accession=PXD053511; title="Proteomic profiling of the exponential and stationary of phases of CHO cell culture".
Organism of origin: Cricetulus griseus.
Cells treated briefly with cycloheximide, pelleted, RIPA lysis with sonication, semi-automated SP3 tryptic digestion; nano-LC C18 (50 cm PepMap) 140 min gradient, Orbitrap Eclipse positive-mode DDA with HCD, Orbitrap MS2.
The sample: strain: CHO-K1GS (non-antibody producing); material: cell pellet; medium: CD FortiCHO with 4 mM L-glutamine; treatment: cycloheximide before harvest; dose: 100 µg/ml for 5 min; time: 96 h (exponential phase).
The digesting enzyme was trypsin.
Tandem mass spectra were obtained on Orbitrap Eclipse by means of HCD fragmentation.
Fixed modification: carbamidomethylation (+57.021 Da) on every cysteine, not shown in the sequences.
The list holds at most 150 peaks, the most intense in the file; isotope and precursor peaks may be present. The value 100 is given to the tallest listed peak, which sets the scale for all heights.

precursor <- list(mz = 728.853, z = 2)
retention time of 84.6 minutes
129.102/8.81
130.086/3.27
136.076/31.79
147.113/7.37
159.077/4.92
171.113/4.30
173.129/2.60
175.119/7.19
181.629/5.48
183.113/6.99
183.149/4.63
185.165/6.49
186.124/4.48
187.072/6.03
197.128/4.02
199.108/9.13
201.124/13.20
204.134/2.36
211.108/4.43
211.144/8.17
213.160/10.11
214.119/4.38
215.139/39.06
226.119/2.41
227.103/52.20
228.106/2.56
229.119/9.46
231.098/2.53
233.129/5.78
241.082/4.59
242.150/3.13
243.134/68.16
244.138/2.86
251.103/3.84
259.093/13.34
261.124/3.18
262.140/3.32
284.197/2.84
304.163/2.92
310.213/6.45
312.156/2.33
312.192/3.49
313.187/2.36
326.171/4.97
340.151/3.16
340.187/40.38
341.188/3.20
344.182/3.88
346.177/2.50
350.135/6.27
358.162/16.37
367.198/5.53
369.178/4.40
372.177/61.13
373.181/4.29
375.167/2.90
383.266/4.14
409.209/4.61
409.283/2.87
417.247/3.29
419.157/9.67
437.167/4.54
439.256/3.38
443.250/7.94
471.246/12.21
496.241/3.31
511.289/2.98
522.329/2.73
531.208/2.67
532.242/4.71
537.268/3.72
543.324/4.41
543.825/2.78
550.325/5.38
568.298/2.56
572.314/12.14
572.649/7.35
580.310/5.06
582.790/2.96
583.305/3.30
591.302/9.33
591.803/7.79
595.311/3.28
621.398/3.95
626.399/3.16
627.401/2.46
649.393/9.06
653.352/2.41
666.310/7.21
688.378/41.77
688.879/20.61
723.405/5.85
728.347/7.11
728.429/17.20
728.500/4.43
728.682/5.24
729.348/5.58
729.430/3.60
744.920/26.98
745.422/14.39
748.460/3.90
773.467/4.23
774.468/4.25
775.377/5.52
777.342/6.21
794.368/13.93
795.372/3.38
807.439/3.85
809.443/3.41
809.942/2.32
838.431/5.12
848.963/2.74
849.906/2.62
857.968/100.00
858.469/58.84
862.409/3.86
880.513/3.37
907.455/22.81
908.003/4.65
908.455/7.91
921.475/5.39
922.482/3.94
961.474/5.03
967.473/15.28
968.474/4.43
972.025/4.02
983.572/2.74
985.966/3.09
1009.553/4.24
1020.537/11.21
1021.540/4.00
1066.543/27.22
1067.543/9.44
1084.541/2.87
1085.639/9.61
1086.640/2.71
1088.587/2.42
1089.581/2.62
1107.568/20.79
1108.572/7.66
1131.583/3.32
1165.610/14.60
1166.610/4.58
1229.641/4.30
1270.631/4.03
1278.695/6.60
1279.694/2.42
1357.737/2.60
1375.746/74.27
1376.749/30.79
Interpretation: DAYSLLQEQFDK
Estimated probability: 99%
Other candidates: none found
Elemental formula: C65H97N15O23 | Calculated monoisotopic mass: 1455.6882 Da | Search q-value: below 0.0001
Fragment ions: 129.102 y1-18, 130.086 y1-17, 136.076 Y immonium, 147.113 y1, 159.077 a2, 187.072 b2, 262.140 y2, 350.135 b3, 409.209 y3, 419.157 b4-18, 437.167 b4, 532.242 b5-18, 537.268 y4, 666.310 y5, 777.342 y6-17, 794.368 y6, 795.372 y6 13C, 907.455 y7, 908.455 y7 13C, 1020.537 y8, 1021.540 y8 13C, 1107.568 y9, 1108.572 y9 13C, 1270.631 y10
Likely interfering peptide: IEEVPELPLVVEDKVEGYK, 3+, precursor 729.06. Ions: 243.134 b2, 367.198 y3, 372.177 b3, 471.246 b4, 496.241 y4, 568.298 b5, 595.311 y5, 723.405 y6, 838.431 y7, 967.473 y8, 1066.543 y9, 1165.610 y10, 1278.695 y11, 1375.746 y12